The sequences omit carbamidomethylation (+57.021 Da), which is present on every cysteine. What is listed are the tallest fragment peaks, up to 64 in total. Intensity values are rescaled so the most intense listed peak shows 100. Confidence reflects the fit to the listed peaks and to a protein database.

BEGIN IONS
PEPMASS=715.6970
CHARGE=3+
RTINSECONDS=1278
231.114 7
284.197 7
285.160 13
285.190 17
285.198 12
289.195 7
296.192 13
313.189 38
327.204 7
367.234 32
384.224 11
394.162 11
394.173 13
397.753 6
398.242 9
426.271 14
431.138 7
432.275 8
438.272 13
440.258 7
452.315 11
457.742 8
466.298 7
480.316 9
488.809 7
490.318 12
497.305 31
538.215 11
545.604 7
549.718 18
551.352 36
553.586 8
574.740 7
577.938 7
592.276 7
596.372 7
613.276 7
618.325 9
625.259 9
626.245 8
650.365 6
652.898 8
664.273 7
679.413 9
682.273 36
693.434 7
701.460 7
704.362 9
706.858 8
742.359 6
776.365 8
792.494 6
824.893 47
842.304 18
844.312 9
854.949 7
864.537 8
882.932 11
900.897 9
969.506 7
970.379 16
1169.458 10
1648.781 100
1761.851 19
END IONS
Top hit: AAAVAIPVVALAQGACGSGSCSK (confidence 0.99)
Calculated monoisotopic mass: 2144.0718 Da; Taxon: Akkermansia muciniphila; Neutral mass: 2144.069 Da
Peak annotations:
394.173	y3 +CSK
625.259	y6 +SGS
682.273	y7 +G
842.304	y8 +C
970.379	y10 +GA
549.718	y11 2+ +Q
1169.458	y12 +A
776.365	y16 2+
1648.781	y17 +P
824.893	y17 2+
1761.851	y18 +I
313.189	b4
384.224	b5 +A
497.305	b6 +I
693.434	b8 +PV
792.494	b9 +V
664.273	y7-H2O
285.190	a4
284.197	VAI internal
367.234	PVVA internal
480.316	PVVAL internal
551.352	PVVALA internal

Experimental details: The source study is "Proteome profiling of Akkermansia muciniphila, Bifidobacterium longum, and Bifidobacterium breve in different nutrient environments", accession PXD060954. Sample origin: Akkermansia muciniphila ATCC BAA-835. Conditions of this sample: strain: ATCC BAA-835; treatment: monoculture; medium: BHI base medium; material: cell pellet; time: 24 h. The digesting enzyme was trypsin. The measurements were made on timsTOF Pro.